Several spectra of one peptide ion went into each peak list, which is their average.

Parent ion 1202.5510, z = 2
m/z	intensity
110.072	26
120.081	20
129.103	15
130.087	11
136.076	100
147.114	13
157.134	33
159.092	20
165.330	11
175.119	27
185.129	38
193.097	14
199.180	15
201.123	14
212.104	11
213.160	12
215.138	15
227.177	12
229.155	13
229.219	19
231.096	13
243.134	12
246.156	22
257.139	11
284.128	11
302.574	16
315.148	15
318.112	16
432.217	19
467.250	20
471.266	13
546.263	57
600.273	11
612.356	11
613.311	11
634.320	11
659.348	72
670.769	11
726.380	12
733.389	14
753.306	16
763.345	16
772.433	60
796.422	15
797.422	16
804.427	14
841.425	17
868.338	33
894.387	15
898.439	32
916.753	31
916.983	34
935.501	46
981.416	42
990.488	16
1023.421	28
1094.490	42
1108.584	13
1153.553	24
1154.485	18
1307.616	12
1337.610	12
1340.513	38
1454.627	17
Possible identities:
1. GYELHYMEM[+15.9949]ADLYLINGEAR: 0.98
Formula: C106H158N26O34S2
Calculated monoisotopic mass: 2403.0875 Da
Backbone bonds with an ion: 11 of 19
Residues whose order the peaks leave open: G1-H5, M9-L12, G17-E18
Peak annotations:
110.07	imm. H
136.08	imm. Y
175.12	y1
193.10	a2
246.16	y2
432.22	y4
546.26	y5
600.27	b5
659.35	y6
763.35	b6
772.43	y7
894.39	b7
935.50	y8
1023.42	b8

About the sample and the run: The sample material stems from Escherichia coli. Note that fragmentation was by HCD.